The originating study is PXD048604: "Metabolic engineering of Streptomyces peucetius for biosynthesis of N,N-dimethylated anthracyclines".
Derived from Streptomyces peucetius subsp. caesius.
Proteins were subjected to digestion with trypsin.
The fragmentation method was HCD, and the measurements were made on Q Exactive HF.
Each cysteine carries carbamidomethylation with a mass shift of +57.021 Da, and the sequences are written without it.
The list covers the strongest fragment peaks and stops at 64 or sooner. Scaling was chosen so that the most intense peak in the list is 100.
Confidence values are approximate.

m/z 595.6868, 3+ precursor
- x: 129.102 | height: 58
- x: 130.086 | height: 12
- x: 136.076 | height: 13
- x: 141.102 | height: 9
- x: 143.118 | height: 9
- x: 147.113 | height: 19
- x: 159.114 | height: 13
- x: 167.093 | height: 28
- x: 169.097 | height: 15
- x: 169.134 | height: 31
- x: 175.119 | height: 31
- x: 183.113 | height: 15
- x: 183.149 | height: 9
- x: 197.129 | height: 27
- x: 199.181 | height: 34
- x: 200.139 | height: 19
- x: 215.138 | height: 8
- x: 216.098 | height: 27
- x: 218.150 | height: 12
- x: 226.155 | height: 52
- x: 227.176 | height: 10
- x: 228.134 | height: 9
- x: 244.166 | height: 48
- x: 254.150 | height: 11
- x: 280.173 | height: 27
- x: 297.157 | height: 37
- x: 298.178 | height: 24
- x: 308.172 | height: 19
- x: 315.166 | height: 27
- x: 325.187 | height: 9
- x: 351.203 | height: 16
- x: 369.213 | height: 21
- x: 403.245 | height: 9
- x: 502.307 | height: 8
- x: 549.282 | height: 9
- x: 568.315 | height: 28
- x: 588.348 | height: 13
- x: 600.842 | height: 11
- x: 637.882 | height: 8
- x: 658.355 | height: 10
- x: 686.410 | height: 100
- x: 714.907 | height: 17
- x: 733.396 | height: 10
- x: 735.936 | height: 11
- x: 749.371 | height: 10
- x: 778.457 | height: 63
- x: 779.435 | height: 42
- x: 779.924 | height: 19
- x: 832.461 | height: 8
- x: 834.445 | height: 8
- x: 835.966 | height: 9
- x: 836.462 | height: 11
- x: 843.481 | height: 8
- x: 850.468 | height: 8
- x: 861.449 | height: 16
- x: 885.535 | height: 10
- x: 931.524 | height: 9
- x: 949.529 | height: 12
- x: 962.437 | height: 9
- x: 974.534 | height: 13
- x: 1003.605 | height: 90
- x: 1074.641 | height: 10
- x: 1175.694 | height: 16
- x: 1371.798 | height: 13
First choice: VSQVPVTAPKPLPAGPAR, probability 99%
Mods: none; Molecular formula: C81H137N23O22; Error: +4.3 ppm; Measured neutral mass: 1784.039 Da; Order not shown by the fragments: S2-Q3, P9-K10, P11-L12, P13-A17
Peak identities: 159.114 a_2 | 169.097 b_2-H2O | 175.119 y_1 | 297.157 b_3-H2O | 298.178 internal-PVT | 315.166 b_3 | 325.187 internal-QVP | 369.213 internal-PVTA | 502.307 y_10++ | 568.315 y_6 | 588.348 y_12++ | 637.882 y_13++ | 686.410 y_14++ | 735.936 y_15++ | 778.457 y_8 | 843.481 y_17++ | 1003.605 y_10 | 1074.641 y_11 | 1175.694 y_12 | 1371.798 y_14